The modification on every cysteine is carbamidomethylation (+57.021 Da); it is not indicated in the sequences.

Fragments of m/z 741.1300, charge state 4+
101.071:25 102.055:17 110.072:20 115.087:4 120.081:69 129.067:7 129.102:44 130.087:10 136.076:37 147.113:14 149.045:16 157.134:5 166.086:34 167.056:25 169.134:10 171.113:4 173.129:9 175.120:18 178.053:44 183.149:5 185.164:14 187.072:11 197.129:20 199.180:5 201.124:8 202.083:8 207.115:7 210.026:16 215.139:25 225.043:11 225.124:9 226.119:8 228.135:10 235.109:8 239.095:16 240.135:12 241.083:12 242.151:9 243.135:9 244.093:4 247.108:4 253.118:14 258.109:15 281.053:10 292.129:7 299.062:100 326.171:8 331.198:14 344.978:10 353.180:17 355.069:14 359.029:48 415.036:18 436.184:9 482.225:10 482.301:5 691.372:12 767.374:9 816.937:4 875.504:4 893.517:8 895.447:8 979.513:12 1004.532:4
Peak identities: 147.113 -> y1 | 331.198 -> y3 | 767.374 -> y7 | 816.937 -> y14^2 | 979.513 -> y17^2 | 243.135 -> b2 | 129.102 -> y1-H2O | 130.087 -> y1-NH3 | 691.372 -> y12-NH3^2 | 225.124 -> b2-H2O | 353.180 -> b3-H2O | 482.225 -> b4-H2O | 895.447 -> b15-NH3^2 | 102.055 -> a1 | 215.139 -> a2 | 326.171 -> internal PVE | 101.071 -> imm(Q) | 110.072 -> imm(H) | 120.081 -> imm(F) | 136.076 -> imm(Y)
Match: ELQELVQ[+0.9840]YPVEHPDKFLKFGMTPSK
Probability: 70%
Not ruled out: ELQELVQYPVEHPDKFLKFGMTPSK as its M+1 isotope (confidence 20%)
Protein match: Transitional endoplasmic reticulum ATPase (VCP, P55072)
Residues: 488-512
Taxon: Homo sapiens
Measured neutral mass: 2960.491 Da

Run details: The sample is from Homo sapiens. Experimental condition: material: peripheral blood mononuclear cells; treatment: inflammatory stimulation plus dexamethasone; extract: cytoplasmic proteins. Proteolysis was carried out with trypsin. Fragmentation by HCD.